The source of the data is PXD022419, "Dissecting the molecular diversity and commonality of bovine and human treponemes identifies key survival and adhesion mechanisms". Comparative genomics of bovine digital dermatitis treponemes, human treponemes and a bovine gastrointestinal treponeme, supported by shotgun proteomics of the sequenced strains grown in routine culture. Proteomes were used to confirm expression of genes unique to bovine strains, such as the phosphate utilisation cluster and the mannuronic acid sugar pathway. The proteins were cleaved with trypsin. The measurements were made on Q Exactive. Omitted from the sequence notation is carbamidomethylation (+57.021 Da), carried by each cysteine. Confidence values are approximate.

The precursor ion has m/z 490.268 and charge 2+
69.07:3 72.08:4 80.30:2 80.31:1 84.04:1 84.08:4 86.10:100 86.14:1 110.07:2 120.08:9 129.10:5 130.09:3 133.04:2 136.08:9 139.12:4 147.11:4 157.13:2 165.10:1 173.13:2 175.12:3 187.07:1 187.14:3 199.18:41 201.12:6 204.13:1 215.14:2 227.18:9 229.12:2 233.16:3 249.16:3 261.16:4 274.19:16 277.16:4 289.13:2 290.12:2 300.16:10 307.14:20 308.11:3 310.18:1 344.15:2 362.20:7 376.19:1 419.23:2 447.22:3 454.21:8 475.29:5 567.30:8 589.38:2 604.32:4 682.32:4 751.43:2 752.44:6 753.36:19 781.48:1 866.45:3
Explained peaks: imm. L/I 86.10; a2 199.18; y2 307.14; y6 753.36; IAD internal 300.16; imm. F 120.08; b2 227.18; y3 454.21; y4 567.30; DL-CO internal 201.12; y1-H2O 129.10; y1 147.11; imm. K-NH3 84.08; y5 682.32; ADLF internal 447.22; y7 866.45; FC internal 308.11; y1-NH3 130.09; DL internal 229.12; y2-H2O 289.13; y2-NH3 290.12; imm. C(cam) 133.04; AD internal 187.07; DLF internal 376.19
Best match: IIADLFCK, 99%
Formula: C45H74N10O12S; Bond coverage: 7 of 7; Order not fixed by the main ion series: none
Likely co-fragmented peptide: LLYLITGGK (2+), giving y2 204.13; y3 261.16; y4 362.20; y5 475.29; y7 751.43